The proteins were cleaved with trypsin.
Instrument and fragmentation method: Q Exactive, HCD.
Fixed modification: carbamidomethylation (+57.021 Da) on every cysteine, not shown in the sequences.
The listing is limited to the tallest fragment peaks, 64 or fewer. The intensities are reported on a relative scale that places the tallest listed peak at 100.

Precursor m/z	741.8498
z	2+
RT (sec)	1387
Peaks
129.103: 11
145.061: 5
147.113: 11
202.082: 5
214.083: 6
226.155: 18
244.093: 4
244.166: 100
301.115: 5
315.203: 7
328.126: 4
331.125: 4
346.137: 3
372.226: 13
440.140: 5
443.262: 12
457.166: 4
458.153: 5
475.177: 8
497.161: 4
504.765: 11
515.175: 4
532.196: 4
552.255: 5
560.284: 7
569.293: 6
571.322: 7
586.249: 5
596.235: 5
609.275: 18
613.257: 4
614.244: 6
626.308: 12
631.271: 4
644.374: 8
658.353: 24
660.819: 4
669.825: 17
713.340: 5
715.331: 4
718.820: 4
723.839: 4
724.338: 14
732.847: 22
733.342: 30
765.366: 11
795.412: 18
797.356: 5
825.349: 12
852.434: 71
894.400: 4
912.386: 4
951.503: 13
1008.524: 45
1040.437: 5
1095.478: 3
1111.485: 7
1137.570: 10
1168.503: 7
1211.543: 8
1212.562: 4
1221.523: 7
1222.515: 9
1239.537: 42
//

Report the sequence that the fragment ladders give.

Given a precursor m/z of 741.8498 and a charge of 2+, the neutral mass equals 1481.685 Da.

From the C-terminus, the y series, with water plus one proton (19.018) as its origin:
y1 147.113: +128.095 = K
y2 244.166: +97.053 = P
y3 315.203: +71.037 = A
y4 372.226: +57.023 = G
y5 443.262: +71.036 = A
y6 571.322: +128.060 = Q
y7 658.353: +87.031 = S
y8 795.412: +137.059 = H
y9 852.434: +57.022 = G
y10 951.503: +99.069 = V
y11 1008.524: +57.021 = G
y12 1137.570: +129.046 = E
From the final y ion to the whole peptide (MH+): 345.12 = a gap, not read here

In the b series, reading runs from the N-terminus and begins at a proton (1.007):
b2 145.061: +144.054 = perhaps G + S (order unknown)
b4 346.137: +201.076 = perhaps N + S (order unknown)
b5 475.177: +129.040 = E
b6 532.196: +57.019 = G
b7 631.271: +99.075 = V
b9 825.349: +194.078 = perhaps G + H (order unknown)
b10 912.386: +87.037 = S
b11 1040.437: +128.051 = Q
b12 1111.485: +71.048 = A
b13 1168.503: +57.018 = G
b14 1239.537: +71.034 = A
The last b ion falls 225.14 short of MH+ minus water, which corresponds to perhaps K + P (order unknown)

The steps fix [144.054][201.076]EGVGHSQAGAPK, where a mass stands for residues that they leave open.

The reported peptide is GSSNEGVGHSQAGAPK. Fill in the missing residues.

144.054: GS, 144.053 by calculation
201.076: SN, 201.075 by calculation
Whole peptide: calculated 1481.686 Da, measured 1481.685.

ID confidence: 99%
Labelled peaks: 244.166 (y2) | 852.434 (y9) | 1008.524 (y11) | 1239.537 (b14) | 733.342 (prec-NH3++) | 658.353 (y7) | 732.847 (prec-H2O++) | 795.412 (y8) | 226.155 (y2-H2O) | 669.825 (y14++) | 372.226 (y4) | 951.503 (y10) | 443.262 (y5) | 626.308 (y13++) | 825.349 (b9) | 129.103 (y1-H2O) | 147.113 (y1) | 504.765 (y11++) | 1137.570 (y12) | 1222.515 (b14-NH3) | 475.177 (b5) | 1211.543 (a14) | 315.203 (y3) | 560.284 (y12-H2O++) | 1221.523 (b14-H2O) | 1111.485 (b12) | 1168.503 (b13) | 571.322 (y6) | 614.244 (b7-NH3) | 214.083 (b3-H2O) | 569.293 (y12++) | 202.082 (int. SN) | 797.356 (a9) | 145.061 (b2) | 458.153 (b5-NH3) | 1040.437 (b11) | 301.115 (int. NEG) | 713.340 (y15++) | 631.271 (b7) | 328.126 (b4-H2O) | 244.093 (int. NE) | 613.257 (b7-H2O) | 912.386 (b10) | 331.125 (int. SNE) | 532.196 (b6) | 515.175 (b6-NH3) | 660.819 (y14-H2O++) | 457.166 (b5-H2O) | 346.137 (b4)